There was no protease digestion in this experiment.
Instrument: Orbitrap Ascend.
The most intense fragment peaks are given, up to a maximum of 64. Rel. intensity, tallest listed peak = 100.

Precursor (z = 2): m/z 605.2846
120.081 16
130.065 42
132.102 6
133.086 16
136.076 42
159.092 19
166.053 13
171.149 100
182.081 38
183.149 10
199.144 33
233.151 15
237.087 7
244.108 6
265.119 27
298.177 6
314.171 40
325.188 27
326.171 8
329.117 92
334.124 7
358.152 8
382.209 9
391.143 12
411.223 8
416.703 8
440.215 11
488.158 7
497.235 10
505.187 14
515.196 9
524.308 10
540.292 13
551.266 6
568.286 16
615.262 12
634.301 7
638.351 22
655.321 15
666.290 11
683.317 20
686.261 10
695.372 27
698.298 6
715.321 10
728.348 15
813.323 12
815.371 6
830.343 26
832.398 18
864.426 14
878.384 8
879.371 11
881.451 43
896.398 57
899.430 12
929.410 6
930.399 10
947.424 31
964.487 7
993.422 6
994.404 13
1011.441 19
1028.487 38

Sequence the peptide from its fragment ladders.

From precursor m/z 605.2846 and charge 2+, the neutral mass comes to 1208.555 Da.

y ladder as read from the C-terminus, with water plus a proton (19.018) as the base:
y1 182.081: +163.063 = Y
y2 329.117: +147.036 = M(+15.99)
y3 515.196: +186.079 = W
y5 686.261: +171.065 = possibly G + N
y7 896.398: +210.137 = possibly L/I + P
Gap between the last y ion and the whole peptide (MH+): 313.16 = an open gap

Stepping through the b ions from the N-terminus, beginning from a proton (1.007):
b2 199.144: +198.137 = tentatively V + V
b3 314.171: +115.027 = D
b4 411.223: +97.052 = P
b5 524.308: +113.085 = L/I
b6 638.351: +114.043 = N
b7 695.372: +57.021 = G
b8 881.451: +186.079 = W
b9 1028.487: +147.036 = M(+15.99)
MH+ less water exceeds the last b ion by 163.06, corresponding to Y

Partial sequence: [198.137 Da]DPLNGWM(+15.99)Y. Leu and Ile weigh the same, so both are written L.

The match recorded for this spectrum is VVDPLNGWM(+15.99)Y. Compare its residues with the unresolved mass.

198.137 Da is VV, whose residues add up to 198.137.
Peptide mass: 1208.554 Da (calculated).

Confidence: 99%
Peak annotations:
* 171.15 = a2+
* 329.12 = y2+
* 896.40 = y7+
* 881.45 = b8+
* 136.08 = imm Y
* 314.17 = b3+
* 182.08 = y1+
* 1028.49 = b9+
* 199.14 = b2+
* 947.42 = y8-CH4SO+
* 695.37 = b7+
* 325.19 = int(PLN)
* 265.12 = y2-CH4SO+
* 638.35 = b6+
* 159.09 = imm W
* 832.40 = y7-CH4SO+
* 568.29 = int(PLNGW)
* 864.43 = b8-NH3+
* 505.19 = int(NGWM(+15.99))
* 994.40 = y8-NH3+
* 391.14 = int(GWM(+15.99))
* 879.37 = y7-NH3+
* 440.22 = int(DPLN)
* 715.32 = int(PLNGWM(+15.99))
* 524.31 = b5+
* 686.26 = y5+
* 515.20 = y3+
* 382.21 = int(PLNG)
* 411.22 = b4+
* 358.15 = int(NGW)
* 326.17 = int(DPL)
* 964.49 = b9-CH4SO+
* 334.12 = int(WM(+15.99))
* 244.11 = int(GW)
* 993.42 = y8-H2O+